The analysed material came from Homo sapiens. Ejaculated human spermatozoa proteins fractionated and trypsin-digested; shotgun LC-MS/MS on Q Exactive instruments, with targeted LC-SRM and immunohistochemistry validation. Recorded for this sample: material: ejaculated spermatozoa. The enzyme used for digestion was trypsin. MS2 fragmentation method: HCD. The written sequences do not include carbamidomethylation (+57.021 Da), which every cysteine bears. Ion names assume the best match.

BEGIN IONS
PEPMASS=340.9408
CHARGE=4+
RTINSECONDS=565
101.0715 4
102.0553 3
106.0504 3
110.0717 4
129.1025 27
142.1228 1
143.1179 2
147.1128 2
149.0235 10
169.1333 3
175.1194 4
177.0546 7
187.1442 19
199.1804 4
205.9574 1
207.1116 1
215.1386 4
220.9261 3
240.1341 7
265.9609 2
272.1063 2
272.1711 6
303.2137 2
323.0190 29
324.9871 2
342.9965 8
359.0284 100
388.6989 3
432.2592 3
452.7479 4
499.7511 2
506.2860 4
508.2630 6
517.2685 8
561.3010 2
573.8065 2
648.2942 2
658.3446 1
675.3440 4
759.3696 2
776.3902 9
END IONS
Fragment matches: y1 +K (147.11), y2 +R (303.21), y3 +E (432.26), y4 +E (561.30), y5 +N (675.34), y6 +T (776.39), y6²⁺ (388.70), y7²⁺ +K (452.75), y8²⁺ +E (517.27), y9²⁺ +I (573.81), b2 +TL (215.14), y1-H2O (129.10), y6-NH3 (759.37), y8-H2O²⁺ (508.26), a2 (187.14), immonium E (102.06)
Peptide call: TLIEKTNEERK
How sure: 0.99
Monoisotopic mass: 1359.7358 Da
Backbone bonds with an ion: 9 of 10
Protein match: Clusterin (CLU, P10909)
Location: 58-68